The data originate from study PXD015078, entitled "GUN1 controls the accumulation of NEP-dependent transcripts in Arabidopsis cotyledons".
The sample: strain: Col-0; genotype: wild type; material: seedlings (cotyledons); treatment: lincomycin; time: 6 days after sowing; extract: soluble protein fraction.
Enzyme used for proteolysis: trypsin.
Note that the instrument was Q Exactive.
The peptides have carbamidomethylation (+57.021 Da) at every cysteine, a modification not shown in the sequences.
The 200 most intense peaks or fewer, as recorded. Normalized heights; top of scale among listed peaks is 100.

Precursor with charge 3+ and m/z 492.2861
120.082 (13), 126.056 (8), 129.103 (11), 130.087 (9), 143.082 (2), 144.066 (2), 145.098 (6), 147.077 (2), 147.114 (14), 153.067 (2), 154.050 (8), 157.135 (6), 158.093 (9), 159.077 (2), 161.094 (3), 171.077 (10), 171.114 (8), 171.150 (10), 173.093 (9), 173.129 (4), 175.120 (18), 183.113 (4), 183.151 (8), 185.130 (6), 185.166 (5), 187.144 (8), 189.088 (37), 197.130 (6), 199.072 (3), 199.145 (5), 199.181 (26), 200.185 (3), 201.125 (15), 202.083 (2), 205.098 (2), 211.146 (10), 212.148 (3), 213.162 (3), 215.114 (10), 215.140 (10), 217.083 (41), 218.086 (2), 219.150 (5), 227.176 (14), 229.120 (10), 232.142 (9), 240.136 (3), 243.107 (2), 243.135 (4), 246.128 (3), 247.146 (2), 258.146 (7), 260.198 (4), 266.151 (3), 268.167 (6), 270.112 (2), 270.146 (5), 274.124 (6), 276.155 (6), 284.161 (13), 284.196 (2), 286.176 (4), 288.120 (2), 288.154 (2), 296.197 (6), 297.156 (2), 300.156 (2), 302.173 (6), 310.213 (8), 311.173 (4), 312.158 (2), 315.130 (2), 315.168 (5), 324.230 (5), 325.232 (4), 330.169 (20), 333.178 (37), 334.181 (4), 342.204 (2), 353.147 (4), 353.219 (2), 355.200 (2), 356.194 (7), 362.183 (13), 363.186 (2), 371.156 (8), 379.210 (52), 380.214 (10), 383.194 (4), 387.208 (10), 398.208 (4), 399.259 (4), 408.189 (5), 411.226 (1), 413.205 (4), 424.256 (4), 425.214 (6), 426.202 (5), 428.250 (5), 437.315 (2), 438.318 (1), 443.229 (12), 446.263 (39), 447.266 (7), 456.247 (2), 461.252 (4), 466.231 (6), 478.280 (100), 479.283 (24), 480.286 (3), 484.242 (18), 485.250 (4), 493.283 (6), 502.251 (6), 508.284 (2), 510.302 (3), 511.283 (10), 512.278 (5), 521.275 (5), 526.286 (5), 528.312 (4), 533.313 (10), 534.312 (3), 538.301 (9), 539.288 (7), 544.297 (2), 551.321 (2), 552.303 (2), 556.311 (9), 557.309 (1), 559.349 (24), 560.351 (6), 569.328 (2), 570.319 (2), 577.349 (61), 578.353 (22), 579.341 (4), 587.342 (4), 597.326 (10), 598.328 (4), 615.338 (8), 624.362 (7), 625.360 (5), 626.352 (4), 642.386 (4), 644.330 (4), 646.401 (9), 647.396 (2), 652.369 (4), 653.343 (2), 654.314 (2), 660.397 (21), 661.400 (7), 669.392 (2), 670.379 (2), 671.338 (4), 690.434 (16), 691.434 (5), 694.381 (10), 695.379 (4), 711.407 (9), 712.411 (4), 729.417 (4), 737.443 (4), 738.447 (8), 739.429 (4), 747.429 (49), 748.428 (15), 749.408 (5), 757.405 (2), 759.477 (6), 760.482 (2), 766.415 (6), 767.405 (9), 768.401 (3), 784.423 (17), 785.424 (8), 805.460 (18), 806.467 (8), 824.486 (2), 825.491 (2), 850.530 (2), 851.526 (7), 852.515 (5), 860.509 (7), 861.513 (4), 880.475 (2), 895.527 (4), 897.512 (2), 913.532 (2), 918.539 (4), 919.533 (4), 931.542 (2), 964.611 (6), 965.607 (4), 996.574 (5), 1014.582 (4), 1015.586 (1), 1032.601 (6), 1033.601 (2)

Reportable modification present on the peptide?
No, there is none to report.

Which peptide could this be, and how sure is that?
SELITALSTLLGEK - 0.99

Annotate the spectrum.
y1-H2O 129.103
y1-NH3 130.087
y1 147.114
a2 189.088
b2-H2O 199.072
b2 217.083
b2 isotope 218.086
y2-H2O 258.146
int ITA-H2O 268.167
y2 276.155
int LLG 284.196
int ITA 286.176
int LGE 300.156
a3 302.173
b3-H2O 312.158
y3-H2O 315.168
b3 330.169
y3 333.178
y3 isotope 334.181
int LITA 399.259
y4-H2O 428.250
y4 446.263
y4 isotope 447.266
y10-NH3^2 508.284
b5-H2O 526.286
b5 544.297
y5 559.349
y5 isotope 560.351
a6 587.342
b6-H2O 597.326
b6-H2O isotope 598.328
b6 615.338
y6-H2O 642.386
y6 660.397
y6 isotope 661.400
y7-H2O 729.417
y7 747.429
y7 isotope 748.428
y8 860.509
y8 isotope 861.513
y9-H2O 913.532
y9 931.542
y10-H2O 1014.582
y10-H2O isotope 1015.586
y10 1032.601
y10 isotope 1033.601